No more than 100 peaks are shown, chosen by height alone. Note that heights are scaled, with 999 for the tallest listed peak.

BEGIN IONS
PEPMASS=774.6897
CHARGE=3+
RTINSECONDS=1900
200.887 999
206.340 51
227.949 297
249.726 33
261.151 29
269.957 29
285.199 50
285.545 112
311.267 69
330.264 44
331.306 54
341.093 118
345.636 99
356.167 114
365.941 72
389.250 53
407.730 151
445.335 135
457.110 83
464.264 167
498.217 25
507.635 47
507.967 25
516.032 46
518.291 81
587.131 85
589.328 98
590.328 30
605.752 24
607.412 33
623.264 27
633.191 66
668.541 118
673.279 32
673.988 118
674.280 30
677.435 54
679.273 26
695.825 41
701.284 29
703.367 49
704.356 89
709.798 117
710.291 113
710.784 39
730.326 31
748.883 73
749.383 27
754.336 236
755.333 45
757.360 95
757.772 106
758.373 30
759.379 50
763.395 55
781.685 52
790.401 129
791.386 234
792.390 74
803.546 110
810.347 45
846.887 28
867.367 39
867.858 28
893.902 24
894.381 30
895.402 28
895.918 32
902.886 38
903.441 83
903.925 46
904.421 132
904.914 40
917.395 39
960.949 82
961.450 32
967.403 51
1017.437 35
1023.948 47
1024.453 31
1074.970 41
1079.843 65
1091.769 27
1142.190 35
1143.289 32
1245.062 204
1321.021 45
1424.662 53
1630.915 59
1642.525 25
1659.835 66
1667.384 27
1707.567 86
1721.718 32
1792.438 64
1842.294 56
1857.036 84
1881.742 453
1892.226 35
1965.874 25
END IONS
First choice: TGNEIDATKDDEQ[Deamidated]ISN[Deamidated]AEITR (moderate, 80%) / TGN[Deamidated]EIDATKDDEQ[Deamidated]ISNAEITR (very weak, 5%) / none of these (very weak, 15%)
Measured neutral mass: 2321.047 Da
Marked peaks, taking the likeliest candidate: 389.250 (y3); 518.291 (y4); 589.328 (y5); 704.356 (y6); 791.386 (y7); 846.887 (y15(2+)); 904.421 (y16(2+)); 960.949 (y17(2+)); 709.798 (b13(2+)); 867.367 (b16(2+)); 902.886 (b17(2+)); 967.403 (b18(2+)); 1023.948 (b19(2+)); 895.402 (y16-H2O(2+)); 498.217 (b5-NH3); 701.284 (b13-NH3(2+)); 894.381 (b17-NH3(2+)); 590.328 (y5 M+1); 792.390 (y7 M+1); 961.450 (y17(2+) M+1); 1024.453 (b19(2+) M+1)

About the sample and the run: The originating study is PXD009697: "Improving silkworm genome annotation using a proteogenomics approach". Sample species: Bombyx mori. For digestion, trypsin was used. Spectra from LTQ Orbitrap.